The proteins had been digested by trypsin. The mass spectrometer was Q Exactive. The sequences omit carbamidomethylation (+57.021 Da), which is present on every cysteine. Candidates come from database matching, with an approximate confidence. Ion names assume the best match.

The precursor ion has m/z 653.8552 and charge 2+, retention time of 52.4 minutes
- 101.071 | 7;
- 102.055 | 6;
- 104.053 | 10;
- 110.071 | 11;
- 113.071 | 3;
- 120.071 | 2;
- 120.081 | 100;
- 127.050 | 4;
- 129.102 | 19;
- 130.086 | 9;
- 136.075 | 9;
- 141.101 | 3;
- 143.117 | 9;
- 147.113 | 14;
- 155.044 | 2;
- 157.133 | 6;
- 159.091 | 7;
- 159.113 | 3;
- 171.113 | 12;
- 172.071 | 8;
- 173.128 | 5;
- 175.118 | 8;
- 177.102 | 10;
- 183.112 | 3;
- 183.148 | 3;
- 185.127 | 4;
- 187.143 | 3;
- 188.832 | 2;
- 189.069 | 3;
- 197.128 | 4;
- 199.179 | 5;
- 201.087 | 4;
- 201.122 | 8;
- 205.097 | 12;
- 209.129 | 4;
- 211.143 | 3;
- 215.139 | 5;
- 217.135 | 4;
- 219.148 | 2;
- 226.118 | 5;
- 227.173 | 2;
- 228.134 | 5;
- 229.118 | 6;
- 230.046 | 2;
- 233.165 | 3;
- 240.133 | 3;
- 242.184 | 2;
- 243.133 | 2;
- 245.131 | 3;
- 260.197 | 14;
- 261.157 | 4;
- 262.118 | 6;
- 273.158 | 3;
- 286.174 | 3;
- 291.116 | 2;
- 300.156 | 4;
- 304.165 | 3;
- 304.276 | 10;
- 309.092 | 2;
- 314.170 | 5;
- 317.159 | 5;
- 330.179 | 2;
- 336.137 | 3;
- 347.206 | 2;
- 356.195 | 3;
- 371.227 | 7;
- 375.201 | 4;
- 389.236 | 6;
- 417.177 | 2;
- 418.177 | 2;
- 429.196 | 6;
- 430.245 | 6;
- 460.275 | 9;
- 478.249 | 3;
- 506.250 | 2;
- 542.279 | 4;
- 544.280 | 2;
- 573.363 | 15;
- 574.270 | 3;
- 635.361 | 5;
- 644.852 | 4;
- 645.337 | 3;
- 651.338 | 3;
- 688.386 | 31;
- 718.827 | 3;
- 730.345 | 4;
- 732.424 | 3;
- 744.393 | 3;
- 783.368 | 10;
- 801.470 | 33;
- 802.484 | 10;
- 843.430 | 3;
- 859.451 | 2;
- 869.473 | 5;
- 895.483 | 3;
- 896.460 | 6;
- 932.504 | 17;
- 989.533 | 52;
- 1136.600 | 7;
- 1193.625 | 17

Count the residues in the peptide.
Number of residues: 12.

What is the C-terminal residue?
Lysine (K)

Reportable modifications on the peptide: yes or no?
No, none.

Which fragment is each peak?
y1 +K (147.113), y2 +L (260.197), y3 +E (389.236), y4 +A (460.275), y5 +L (573.363), y6 +D (688.386), y7 +L (801.470), y8 +M (932.504), y9 +G (989.533), y10 +F (1136.600), y11 +G (1193.625), b2 +LG (171.113), b4 +FG (375.201), y1-H2O (129.102), y1-NH3 (130.086), y2-H2O (242.184), y3-H2O (371.227), a2 (143.117), a4 (347.206), parent-H2O++ (644.852), parent-NH3++ (645.337), internal-LA-CO (157.133), internal-GF-CO (177.102), internal-LA (185.127), internal-GM (189.069), internal-AE (201.087), internal-LD-CO (201.122), internal-GF (205.097), internal-EL-CO (215.139), internal-ML-CO (217.135), internal-LD (229.118), internal-EL (243.133), internal-ML (245.131), internal-GFG (262.118), internal-DLA (300.156), internal-LAE (314.170), internal-FGM (336.137), internal-GMLD (417.177), internal-DLAE (429.196), imm(E) (102.055), imm(M) (104.053), imm(F) (120.081)

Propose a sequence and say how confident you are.
LGFGMLDLAELK
Reliability: confident

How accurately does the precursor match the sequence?
Theory gives m/z 653.8574; the error is then -3.4 ppm.

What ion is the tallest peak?
Identity of m/z 120.081: imm(F) - the immonium ion of phenylalanine.

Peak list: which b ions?
b2 and b4.